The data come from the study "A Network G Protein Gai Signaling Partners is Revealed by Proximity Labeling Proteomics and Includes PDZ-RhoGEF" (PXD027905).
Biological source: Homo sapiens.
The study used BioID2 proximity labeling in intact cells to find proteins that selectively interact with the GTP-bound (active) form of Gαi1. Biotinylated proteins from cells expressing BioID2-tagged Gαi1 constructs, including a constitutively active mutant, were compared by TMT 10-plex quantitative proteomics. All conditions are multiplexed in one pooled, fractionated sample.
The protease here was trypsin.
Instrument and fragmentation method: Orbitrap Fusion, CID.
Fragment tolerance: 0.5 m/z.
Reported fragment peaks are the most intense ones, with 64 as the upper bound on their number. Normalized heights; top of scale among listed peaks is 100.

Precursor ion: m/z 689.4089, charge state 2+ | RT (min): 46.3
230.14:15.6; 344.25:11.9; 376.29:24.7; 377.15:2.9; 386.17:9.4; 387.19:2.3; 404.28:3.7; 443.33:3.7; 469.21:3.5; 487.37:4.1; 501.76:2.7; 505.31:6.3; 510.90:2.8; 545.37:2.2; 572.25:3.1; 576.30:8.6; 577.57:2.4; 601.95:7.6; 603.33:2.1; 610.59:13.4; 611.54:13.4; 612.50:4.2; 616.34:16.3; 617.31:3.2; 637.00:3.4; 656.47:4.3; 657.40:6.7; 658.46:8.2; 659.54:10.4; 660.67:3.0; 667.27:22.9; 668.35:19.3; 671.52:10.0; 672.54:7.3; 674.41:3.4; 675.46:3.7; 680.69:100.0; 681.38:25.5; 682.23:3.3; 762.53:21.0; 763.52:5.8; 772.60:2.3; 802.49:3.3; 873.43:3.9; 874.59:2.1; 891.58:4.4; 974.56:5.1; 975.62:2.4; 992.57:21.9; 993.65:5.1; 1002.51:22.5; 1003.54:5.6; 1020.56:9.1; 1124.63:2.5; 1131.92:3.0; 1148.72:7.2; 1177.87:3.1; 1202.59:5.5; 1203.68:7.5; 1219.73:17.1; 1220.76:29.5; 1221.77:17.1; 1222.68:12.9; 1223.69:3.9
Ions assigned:
376.29 → y1
377.15 → y1 iso1
386.17 → b1
387.19 → b1 iso1
469.21 → b2-H2O
505.31 → y2
576.30 → y3
616.34 → b3
617.31 → b3 iso1
657.40 → y4-H2O
658.46 → y4-NH3
680.69 → prec-H2O^2+
681.38 → prec-NH3^2+
762.53 → y5
763.52 → y5 iso1
802.49 → b5
891.58 → y6
992.57 → y7
993.65 → y7 iso1
1002.51 → b7
1003.54 → b7 iso1
Putative peptide: (+229.16)-RTESVAEK(+229.16)
Assignment confidence: 99%
Competing matches: nothing close
Elemental formula: C53[13C]8H106N14[15N]2O19; Calculated monoisotopic mass: 1376.8029 Da; Mass error: +0.2 ppm; Intensity explained: 49%; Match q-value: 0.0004; Measured neutral mass: 1376.803 Da